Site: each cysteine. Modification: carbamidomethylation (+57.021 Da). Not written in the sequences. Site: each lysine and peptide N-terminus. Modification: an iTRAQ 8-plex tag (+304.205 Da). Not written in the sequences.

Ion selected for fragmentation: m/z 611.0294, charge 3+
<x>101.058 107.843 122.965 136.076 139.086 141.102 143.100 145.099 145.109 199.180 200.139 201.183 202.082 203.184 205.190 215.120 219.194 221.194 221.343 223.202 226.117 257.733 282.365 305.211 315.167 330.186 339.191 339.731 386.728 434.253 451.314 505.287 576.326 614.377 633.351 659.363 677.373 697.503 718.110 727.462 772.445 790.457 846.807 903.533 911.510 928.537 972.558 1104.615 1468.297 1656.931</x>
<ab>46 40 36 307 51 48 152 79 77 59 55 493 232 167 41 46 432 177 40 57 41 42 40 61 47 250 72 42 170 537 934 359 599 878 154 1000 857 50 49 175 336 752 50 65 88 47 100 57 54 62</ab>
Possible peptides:
* EATALISNLYK (confidence 75%)
* EAATLISNLYK (confidence 20%)
The peaks leave doubt about the order of one residue pair.
Identified fragments for the first candidate: 136.076 [Y immonium] | 202.082 [SN internal] | 305.211 [tag ion] | 315.167 [ISN internal] | 434.253 [b1] | 451.314 [y1] | 505.287 [b2] | 614.377 [y2] | 659.363 [b4-H2O] | 677.373 [b4] | 727.462 [y3] | 772.445 [b5-H2O] | 790.457 [b5] | 903.533 [b6] | 911.510 [y5-NH3] | 928.537 [y5] | 972.558 [b7-H2O] | 1104.615 [b8]

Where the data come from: Species of origin: Prorocentrum donghaiense. Recorded for this sample: material: cells; medium: K medium in filtered seawater (30 psu); itraq mix: 19, 22, 25 and 28 °C, two biological replicates each. Protease for the digest: trypsin. Instrument = Q Exactive; fragmentation = HCD.